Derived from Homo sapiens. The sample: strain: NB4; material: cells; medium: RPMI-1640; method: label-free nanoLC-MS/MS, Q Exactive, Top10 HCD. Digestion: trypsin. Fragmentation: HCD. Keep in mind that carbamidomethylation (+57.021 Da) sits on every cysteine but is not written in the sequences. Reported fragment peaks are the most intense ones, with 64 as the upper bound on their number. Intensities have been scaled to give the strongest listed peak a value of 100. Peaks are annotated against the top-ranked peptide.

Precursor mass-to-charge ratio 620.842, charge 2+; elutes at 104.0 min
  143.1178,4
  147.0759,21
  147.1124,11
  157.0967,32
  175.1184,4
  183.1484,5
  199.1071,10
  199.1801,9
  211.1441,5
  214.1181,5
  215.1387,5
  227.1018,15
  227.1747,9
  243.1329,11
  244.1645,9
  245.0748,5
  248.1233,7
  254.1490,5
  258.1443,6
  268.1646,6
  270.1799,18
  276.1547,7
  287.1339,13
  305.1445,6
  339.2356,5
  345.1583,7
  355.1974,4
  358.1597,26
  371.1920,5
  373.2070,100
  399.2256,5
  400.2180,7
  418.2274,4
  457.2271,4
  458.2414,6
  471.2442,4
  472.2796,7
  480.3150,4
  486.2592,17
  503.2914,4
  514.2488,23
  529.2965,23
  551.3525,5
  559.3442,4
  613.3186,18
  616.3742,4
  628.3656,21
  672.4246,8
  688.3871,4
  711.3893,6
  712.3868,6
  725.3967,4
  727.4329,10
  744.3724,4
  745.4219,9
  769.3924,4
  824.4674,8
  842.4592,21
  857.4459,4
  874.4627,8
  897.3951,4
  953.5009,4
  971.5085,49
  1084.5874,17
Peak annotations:
mz,ion
147.11,y1 +K
276.15,y2 +E
373.21,y3 +P
472.28,y4 +V
529.30,y5 +G
628.37,y6 +V
727.43,y7 +V
842.46,y8 +D
971.51,y9 +E
486.26,y9(2+)
1084.59,y10 +L
157.10,b1 +(+43.01)-I
270.18,b2 +L
399.23,b3 +E
514.25,b4 +D
613.32,b5 +V
712.39,b6 +V
258.14,y2-H2O
355.20,y3-H2O
199.11,internal PE-CO
215.14,internal LE-CO
227.10,internal PE
243.13,internal LE
245.07,internal ED
254.15,internal GVP
358.16,internal LED
371.19,internal DVVG
457.23,internal LEDV
Call: (+43.01)-ILEDVVGVPEK, probability 0.99
Modified residues: carbamylation on the N-terminus | Elemental formula: C55H93N13O19 | Theoretical neutral mass: 1239.6711 Da | Share of listed intensity explained: 68% | Source protein: Targeting protein for Xklp2 (TPX2, Q9ULW0) | Position in protein: 466-476 | Neutral mass: 1239.669 Da